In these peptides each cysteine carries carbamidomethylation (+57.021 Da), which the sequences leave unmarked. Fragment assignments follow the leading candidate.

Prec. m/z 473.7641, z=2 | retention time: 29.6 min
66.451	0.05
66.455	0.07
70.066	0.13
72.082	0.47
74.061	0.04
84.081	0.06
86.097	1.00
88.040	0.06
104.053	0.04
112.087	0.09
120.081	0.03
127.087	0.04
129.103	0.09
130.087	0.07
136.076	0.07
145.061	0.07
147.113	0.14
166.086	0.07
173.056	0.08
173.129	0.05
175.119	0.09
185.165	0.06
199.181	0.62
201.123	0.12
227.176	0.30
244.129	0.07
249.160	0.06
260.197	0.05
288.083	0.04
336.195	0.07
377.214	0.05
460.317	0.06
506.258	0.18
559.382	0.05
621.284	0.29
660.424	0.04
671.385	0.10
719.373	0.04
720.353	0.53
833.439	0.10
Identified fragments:
* 175.119 = y1
* 377.214 = y3
* 506.258 = y4
* 621.284 = y5
* 720.353 = y6
* 833.439 = y7
* 227.176 = b2
* 199.181 = a2
* 72.082 = imm V
* 74.061 = imm T
* 86.097 = imm L/I
* 88.040 = imm D
* 112.087 = imm R-17
Best candidate: LLVDETTR (confident, 99%)
Mods: none; Theoretical neutral mass: 945.5131 Da; Intensity explained: 68%; Cleavages seen: 6 of 7; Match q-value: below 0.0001; Order taken from the database: none

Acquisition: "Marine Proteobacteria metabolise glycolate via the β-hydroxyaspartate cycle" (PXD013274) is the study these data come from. The material is from Paracoccus denitrificans PD1222. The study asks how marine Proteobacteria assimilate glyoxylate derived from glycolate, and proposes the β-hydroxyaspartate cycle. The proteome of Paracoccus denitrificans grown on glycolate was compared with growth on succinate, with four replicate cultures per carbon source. Experimental condition: strain: PD1222; material: cells; time: mid-exponential phase; extract: SDS lysate, tryptic peptides (SP3). The digesting enzyme was trypsin. The mass spectrometer used for acquisition was Q Exactive.